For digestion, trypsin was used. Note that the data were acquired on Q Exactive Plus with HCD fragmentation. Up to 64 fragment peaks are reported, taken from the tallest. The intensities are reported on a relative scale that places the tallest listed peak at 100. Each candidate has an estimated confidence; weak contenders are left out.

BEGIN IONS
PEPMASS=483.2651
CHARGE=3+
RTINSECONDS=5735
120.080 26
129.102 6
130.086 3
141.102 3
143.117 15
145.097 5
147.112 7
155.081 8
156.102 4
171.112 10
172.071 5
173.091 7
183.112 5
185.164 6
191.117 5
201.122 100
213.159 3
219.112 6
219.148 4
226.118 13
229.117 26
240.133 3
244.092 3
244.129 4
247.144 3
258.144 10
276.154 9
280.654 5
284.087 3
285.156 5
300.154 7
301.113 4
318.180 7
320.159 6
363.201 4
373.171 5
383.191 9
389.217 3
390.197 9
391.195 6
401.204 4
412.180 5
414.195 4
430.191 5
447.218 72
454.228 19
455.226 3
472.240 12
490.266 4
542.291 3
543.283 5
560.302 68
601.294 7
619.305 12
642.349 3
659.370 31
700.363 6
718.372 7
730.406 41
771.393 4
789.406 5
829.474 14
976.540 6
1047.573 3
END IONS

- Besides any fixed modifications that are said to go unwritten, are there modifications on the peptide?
  Nope.

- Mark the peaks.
  147.112 y1+
276.154 y2+
390.197 y3+
447.218 y4+
560.302 y5+
280.654 y5++
659.370 y6+
730.406 y7+
829.474 y8+
976.540 y9+
1047.573 y10+
229.117 b2+
300.154 b3+
401.204 b4+
472.240 b5+
619.305 b6+
718.372 b7+
789.406 b8+
129.102 y1-H2O+
130.086 y1-NH3+
258.144 y2-H2O+
373.171 y3-NH3+
430.191 y4-NH3+
542.291 y5-H2O+
642.349 y6-NH3+
383.191 b4-H2O+
454.228 b5-H2O+
601.294 b6-H2O+
700.363 b7-H2O+
771.393 b8-H2O+
201.122 a2+
143.117 internal VA-CO
145.097 internal AT-CO
155.081 internal AT-H2O
171.112 internal VA
172.071 internal GN
173.091 internal AT
185.164 internal VL-CO
191.117 internal AF-CO
213.159 internal VL
219.112 internal AF
219.148 internal FV-CO
226.118 internal ATA-H2O
244.092 internal NE
244.129 internal ATA
247.144 internal FV
285.156 internal LGN
301.113 internal GNE
318.180 internal AFV
320.159 internal TAF
389.217 internal AFVA
391.195 internal ATAF
414.195 internal LGNE
120.080 Imm-F

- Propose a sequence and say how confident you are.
  1. DLATAFVAVLGNEK - confident, 99%

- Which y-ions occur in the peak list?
  y1, y2, y3, y4, y5, y6, y7, y8, y9 and y10.

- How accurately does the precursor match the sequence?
  Error in ppm: +1.1 (calculated m/z 483.2646).